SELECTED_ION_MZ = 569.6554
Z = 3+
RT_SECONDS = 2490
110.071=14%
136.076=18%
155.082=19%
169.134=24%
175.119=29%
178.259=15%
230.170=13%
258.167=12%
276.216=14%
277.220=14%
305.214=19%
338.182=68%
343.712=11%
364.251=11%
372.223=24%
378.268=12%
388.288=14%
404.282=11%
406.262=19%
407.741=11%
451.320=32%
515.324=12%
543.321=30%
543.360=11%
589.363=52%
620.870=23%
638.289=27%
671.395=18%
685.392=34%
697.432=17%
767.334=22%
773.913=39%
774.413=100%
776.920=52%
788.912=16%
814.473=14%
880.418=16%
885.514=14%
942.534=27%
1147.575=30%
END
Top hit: (tmtpro)-RVPGLIEGNEYR
ID confidence: 98%
Lower-ranked matches: n/a
Calculated mass: 1705.9436 Da
Mass error: +0.4 ppm
Species: Mus musculus
Precursor neutral mass: 1705.944 Da
Peptide ends: one end was not made by the enzyme
Annotated peaks: y(1) 175.119; y(2) 338.182; y(5) 638.289; y(6) 767.334; y(7) 880.418; y(10) 1147.575; b(9)(2+) 620.870; b(10)(2+) 685.392; b(2)-NH3 543.360; b(4)-NH3 697.432; imm. Y 136.076; intact tag 305.214

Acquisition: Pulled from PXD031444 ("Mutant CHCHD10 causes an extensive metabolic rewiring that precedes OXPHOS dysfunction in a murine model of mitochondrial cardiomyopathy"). The sample was obtained from Mus musculus. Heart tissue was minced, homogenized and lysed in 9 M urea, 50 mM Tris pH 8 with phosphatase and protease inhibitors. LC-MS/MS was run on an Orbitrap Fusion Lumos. Conditions of this sample: material: heart. Protein digestion was performed with trypsin. Acquired on Orbitrap Fusion Lumos with HCD.